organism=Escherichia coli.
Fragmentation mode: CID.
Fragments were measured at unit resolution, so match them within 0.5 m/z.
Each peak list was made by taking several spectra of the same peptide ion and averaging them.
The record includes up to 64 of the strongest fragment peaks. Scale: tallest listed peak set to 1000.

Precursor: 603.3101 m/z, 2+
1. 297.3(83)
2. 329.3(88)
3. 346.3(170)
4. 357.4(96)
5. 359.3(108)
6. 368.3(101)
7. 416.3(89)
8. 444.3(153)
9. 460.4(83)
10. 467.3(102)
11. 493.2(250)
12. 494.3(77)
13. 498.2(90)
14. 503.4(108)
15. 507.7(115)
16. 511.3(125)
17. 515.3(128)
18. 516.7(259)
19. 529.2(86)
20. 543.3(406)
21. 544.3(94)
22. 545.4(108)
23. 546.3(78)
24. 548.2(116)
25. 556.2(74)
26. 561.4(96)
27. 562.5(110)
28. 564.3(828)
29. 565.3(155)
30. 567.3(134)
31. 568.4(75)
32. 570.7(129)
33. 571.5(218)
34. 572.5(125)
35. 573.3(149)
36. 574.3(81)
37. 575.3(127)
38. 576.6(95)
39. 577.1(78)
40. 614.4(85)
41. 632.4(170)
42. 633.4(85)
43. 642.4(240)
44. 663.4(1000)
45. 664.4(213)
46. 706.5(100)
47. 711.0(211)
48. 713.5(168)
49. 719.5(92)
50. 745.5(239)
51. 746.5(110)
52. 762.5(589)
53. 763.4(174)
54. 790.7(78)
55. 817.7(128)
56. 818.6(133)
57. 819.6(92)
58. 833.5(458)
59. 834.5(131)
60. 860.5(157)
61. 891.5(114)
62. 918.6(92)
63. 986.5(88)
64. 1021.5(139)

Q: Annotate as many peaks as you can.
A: 346.3 y4, 493.2 y5 +M[+15.9949], 564.3 y6 +A, 663.4 y7 +V, 762.5 y8 +V, 833.5 y9 +A, 1021.5 y11 +GM, 511.3 y11 2+, 444.3 b5, 543.3 b6 +V, 642.4 b7 +V, 713.5 b8 +A, 860.5 b9 +M[+15.9949], 416.3 a5, 494.3 y5 iso1, 544.3 b6 iso1, 565.3 y6 iso1, 664.4 y7 iso1, 763.4 y8 iso1, 834.5 y9 iso1

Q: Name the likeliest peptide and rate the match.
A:
  ALGMAVVAM[+15.9949]GGGR (99%)

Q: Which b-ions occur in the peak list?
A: b5, b6, b7, b8 and b9.

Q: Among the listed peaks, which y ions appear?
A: y4, y5, y6, y7, y8, y9 and y11.

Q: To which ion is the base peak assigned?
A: The peak at m/z 663.4 is the ion y7, which here means the last 7 residues (VAMGGGR), charge 1+.

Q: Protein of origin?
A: Thymidine phosphorylase (deoA, P07650), residues 358 to 370.